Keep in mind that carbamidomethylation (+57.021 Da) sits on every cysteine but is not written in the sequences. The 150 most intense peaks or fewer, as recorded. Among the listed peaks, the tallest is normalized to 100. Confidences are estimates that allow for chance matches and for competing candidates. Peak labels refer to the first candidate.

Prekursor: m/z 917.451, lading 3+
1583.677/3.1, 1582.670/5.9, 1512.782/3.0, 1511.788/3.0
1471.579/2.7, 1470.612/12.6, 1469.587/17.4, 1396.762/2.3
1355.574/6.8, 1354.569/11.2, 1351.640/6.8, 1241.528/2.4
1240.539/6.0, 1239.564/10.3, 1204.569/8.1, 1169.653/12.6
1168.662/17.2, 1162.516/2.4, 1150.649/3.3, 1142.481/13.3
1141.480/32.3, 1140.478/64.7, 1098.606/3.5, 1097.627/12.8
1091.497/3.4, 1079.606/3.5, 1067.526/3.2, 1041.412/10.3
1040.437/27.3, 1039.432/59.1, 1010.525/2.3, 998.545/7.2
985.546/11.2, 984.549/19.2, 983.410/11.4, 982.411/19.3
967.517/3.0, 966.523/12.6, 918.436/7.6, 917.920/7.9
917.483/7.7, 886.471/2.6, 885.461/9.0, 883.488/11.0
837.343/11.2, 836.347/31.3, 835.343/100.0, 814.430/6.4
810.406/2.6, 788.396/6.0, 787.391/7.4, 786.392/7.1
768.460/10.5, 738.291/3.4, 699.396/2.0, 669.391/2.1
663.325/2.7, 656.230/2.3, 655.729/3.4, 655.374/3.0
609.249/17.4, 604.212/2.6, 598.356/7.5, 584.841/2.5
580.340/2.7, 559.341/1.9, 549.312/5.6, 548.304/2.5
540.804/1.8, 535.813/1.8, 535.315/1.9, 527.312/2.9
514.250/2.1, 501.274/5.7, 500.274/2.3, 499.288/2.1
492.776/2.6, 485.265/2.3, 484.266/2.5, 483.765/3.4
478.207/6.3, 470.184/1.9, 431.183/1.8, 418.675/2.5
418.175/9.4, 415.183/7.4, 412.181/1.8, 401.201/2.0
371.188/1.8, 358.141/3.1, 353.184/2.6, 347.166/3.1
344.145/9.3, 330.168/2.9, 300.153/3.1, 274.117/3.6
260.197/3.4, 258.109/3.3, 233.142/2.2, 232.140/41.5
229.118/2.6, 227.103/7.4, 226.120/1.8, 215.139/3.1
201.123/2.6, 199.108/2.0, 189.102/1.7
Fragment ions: y2 232.140 | y3 347.166 | y4 478.207 | y5 609.249 | y6 738.291 | y7 835.343 | y7^2+ 418.175 | y8 982.411 | y9 1039.432 | y10 1140.478 | y11 1239.564 | y12 1354.569 | y13 1469.587 | y14 1582.670 | b5 527.312 | b6 598.356 | b7 655.374 | b8 768.460 | b9 883.488 | b10 984.549 | b10^2+ 492.776 | b11 1097.627 | b11^2+ 549.312 | b12 1168.662 | b12^2+ 584.841 | b14 1396.762 | b15 1511.788 | b6-H2O 580.340 | b10-H2O 966.523 | b10-H2O^2+ 483.765 | b11-H2O 1079.606 | b11-NH3^2+ 540.804 | b12-H2O 1150.649 | int. PE-CO 199.108 | int. VT 201.123 | int. TI 215.139 | int. PE 227.103 | int. LD 229.118 | int. ALD 300.153 | int. IDT 330.168 | int. IDD 344.145 | int. PEM 358.141 | int. DTIA 401.201 | int. AIDD 415.183 | int. PEMMD 604.212 | y2 isotope 233.142 | y7^2+ isotope 418.675 | b10-H2O^2+ isotope 484.266 | y7 isotope 836.347 | y8 isotope 983.410 | b10 isotope 985.546 | y9 isotope 1040.437 | y10 isotope 1141.480 | y10 2nd isotope 1142.481 | y12 isotope 1355.574 | b15 isotope 1512.782 | y14 isotope 1583.677
Best hit: VALDKAGIDTIAIDDVTGFPEMMDGR
Match confidence: 99%
Other candidates: none
Formula: C118H192N30O41S2; Calculated monoisotopic mass: 2749.3303 Da; Explained intensity: 76%; Protein match: Bifunctional purine biosynthesis protein PurH (purH, Q8DWK8); Location: 37-62; Species: Streptococcus mutans; Observed mass: 2749.331 Da; Residues the ladder does not order: V1-K5, G25-R26

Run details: Derived from Streptococcus mutans serotype C. Peptides were generated by digestion with trypsin. Instrument: Q Exactive HF.